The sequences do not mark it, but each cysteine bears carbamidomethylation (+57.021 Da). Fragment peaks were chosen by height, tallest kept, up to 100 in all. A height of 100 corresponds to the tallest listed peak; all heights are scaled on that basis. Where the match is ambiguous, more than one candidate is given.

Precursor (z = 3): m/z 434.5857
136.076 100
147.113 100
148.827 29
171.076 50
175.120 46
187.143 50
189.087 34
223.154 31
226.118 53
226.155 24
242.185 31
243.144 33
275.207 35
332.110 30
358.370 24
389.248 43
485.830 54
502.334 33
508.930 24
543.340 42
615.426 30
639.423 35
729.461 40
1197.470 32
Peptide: TDDLKNIINKK
Match confidence: secure, 99%
Other candidates: none in contention
Modifications: none
Precursor mass error: +0.2 ppm
Backbone bonds with an ion: 8 of 10
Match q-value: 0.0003
Residues whose order the peaks leave open: T1-D2, L4-K5
Explained peaks: 147.113: y1, 275.207: y2, 389.248: y3, 502.334: y4, 615.426: y5, 729.461: y6, 485.830: y8++, 543.340: y9++, 332.110: b3, 189.087: a2, 242.185: internal LK, 243.144: internal KN

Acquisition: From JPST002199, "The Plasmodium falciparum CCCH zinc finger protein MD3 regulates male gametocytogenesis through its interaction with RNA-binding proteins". Experimental condition: organism: Plasmodium falciparum. The proteins were cleaved with trypsin. Fragmented by HCD.